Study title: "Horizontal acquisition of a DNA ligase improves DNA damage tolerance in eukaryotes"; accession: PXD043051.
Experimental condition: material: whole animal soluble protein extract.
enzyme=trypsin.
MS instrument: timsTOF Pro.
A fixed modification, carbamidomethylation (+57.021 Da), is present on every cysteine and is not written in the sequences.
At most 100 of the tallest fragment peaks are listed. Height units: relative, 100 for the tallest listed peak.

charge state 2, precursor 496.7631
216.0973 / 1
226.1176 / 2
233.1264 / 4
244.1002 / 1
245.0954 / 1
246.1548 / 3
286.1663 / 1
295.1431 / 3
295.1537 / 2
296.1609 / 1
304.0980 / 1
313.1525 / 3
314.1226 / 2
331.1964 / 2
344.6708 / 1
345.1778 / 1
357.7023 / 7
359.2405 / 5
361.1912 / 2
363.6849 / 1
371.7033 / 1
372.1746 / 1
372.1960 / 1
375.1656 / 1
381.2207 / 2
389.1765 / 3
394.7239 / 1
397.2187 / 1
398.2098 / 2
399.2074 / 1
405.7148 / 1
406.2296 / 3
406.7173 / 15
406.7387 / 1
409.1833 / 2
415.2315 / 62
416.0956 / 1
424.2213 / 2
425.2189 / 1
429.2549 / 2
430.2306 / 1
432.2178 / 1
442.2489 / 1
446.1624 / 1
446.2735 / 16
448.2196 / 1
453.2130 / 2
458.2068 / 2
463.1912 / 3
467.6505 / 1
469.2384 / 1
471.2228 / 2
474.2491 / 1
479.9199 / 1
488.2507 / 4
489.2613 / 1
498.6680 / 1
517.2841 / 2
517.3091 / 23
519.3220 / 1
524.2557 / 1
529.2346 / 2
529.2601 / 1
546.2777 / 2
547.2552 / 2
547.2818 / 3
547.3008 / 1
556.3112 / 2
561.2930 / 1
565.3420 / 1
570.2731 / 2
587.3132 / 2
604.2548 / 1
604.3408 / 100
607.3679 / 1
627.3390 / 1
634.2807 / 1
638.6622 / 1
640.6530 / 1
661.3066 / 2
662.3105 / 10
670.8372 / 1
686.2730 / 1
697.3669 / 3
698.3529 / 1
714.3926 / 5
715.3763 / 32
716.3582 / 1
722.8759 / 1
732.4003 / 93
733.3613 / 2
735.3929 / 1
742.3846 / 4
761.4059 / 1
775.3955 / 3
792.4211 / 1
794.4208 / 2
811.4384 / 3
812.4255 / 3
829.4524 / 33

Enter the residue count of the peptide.
It contains 9 residues.

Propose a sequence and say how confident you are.
YPQSASLAR (prob. 0.99)

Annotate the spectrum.
int(QS) (216.0973), int(PQ) (226.1176), a2 (233.1264), y2 (246.1548), int(PQS) (313.1525), y7-18^2 (357.7023), y3 (359.2405), a3 (361.1912), b3 (389.1765), y8-18^2 (406.2296), y8-17^2 (406.7173), y8^2 (415.2315), y4 (446.2735), b4-18 (458.2068), int(PQSAS) (471.2228), parent-17^2 (488.2507), y5 (517.3091), b5-18 (529.2346), b5 (547.2552), y6-17 (587.3132), y6 (604.3408), b6 (634.2807), y7-18 (714.3926), y7-17 (715.3763), y7 (732.4003), y8-18 (811.4384), y8-17 (812.4255), y8 (829.4524)

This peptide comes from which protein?
Uncharacterized protein (XAT740_LOCUS37868, A0A815QX48, Adineta ricciae), residues 64 to 72.

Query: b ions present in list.
b3, b5 and b6.